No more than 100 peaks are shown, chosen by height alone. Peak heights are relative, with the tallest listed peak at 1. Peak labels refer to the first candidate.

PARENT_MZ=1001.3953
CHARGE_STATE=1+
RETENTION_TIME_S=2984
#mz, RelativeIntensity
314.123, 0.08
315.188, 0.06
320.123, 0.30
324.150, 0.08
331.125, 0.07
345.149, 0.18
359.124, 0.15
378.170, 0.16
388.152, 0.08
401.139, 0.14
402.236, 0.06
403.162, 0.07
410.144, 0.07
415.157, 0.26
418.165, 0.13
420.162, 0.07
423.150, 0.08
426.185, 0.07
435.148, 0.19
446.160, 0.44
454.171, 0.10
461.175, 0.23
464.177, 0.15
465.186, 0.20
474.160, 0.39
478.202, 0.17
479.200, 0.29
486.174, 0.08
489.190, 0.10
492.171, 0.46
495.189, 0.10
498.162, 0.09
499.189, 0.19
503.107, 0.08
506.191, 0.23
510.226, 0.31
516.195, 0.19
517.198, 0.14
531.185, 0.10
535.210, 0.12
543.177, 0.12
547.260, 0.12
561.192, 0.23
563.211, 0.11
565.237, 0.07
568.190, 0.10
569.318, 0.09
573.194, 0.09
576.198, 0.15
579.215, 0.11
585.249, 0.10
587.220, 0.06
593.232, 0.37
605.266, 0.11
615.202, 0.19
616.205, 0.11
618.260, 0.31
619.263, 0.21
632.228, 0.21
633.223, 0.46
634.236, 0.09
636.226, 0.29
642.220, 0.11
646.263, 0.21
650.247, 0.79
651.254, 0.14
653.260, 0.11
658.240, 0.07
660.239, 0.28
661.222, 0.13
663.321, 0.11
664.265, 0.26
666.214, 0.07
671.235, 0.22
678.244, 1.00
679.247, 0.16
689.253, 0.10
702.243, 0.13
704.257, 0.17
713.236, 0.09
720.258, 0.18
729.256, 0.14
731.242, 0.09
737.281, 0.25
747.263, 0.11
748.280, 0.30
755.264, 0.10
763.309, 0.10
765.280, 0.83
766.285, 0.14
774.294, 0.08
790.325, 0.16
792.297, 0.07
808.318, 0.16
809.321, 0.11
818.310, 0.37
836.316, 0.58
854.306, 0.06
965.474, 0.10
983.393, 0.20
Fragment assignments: y3 at 324.150 | y4 at 510.226 | b3 at 320.123 | b5 at 492.171 | b6 at 678.244 | b7 at 765.280 | b8 at 836.316 | y6-H2O at 664.265 | b5-H2O at 474.160 | b6-H2O at 660.239 | b7-H2O at 747.263 | b8-H2O at 818.310 | a5 at 464.177 | a6 at 650.247 | a7 at 737.281 | a8 at 808.318 | precursor-H2O at 983.393 | int. WSA at 345.149 | int. DFGD at 435.148 | int. GDWS at 446.160 | a6 isotope at 651.254 | b6 isotope at 679.247 | b7 isotope at 766.285 | a8 isotope at 809.321
Possible identities:
1) GDFGDWSAF [0.99]
Monoisotopic mass: 1000.3927 Da
Precursor mass error: -4.6 ppm
Share of listed intensity explained: 43%
From protein: Clathrin interactor 1 (CLINT1, Q14677)
Order not fixed by the main ion series: G1-F3, G4-D5

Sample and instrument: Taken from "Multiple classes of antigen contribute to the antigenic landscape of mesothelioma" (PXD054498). The biological material was derived from Homo sapiens. Conditions of this sample: material: pleural effusion cells; clinical group: epithelioid malignant pleural mesothelioma; extract: HLA class I peptides (W6/32 immunoprecipitation). Measurement was carried out with no protease digestion. Analysis was carried out on Bruker Daltonics timsTOF series.